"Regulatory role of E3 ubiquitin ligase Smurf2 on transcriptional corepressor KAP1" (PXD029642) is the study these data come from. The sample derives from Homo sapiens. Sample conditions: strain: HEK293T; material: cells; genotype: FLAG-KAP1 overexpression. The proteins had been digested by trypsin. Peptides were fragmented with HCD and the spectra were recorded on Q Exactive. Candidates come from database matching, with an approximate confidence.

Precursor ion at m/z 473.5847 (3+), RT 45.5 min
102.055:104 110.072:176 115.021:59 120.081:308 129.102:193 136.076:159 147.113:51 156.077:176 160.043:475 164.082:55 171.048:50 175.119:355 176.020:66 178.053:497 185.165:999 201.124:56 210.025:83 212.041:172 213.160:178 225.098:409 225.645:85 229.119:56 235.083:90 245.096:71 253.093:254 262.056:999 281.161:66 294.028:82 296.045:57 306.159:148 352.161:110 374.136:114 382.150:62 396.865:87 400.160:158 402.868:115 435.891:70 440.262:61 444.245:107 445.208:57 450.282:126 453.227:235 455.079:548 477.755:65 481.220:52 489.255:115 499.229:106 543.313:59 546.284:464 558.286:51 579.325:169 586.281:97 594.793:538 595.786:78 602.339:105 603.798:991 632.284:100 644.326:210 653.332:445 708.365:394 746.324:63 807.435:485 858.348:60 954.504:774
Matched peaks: {"y1 +R": 175.119, "y3 +FK": 450.282, "y3++": 225.645, "y4 +E": 579.325, "y5 +E": 708.365, "y6 +V": 807.435, "y7 +F": 954.504, "y7++": 477.755, "y8++ +H": 546.284, "y9++ +N(+0.98)": 603.798, "y9+++": 402.868, "y10++ +V": 653.332, "y10+++": 435.891, "b2 +LV": 213.160, "y4-H2O++": 281.161, "y9-H2O++": 594.793, "y10-H2O++": 644.326, "a2": 185.165, "internal VE-CO": 201.124, "internal N(+0.98)H-CO": 225.098, "internal VE": 229.119, "internal N(+0.98)H": 253.093, "internal VN(+0.98)H": 352.161, "internal N(+0.98)HF": 400.160, "internal VN(+0.98)HF": 499.229, "immonium E": 102.055, "immonium H": 110.072, "immonium F": 120.081}
Call: LVN(+0.98)HFVEEFKR
Match confidence: high
Mods: deamidation on N3; Molecular formula: C66H99N17O18; Calculated monoisotopic mass: 1417.7354 Da; Mass error: -2.2 ppm; Bond coverage: 9 of 10; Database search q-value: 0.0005; Protein match: Heat shock 70 kDa protein 1A (HSPA1A, P0DMV8); Taxon: Homo sapiens; Precursor neutral mass: 1417.732 Da; Residues the ladder does not order: F9-K10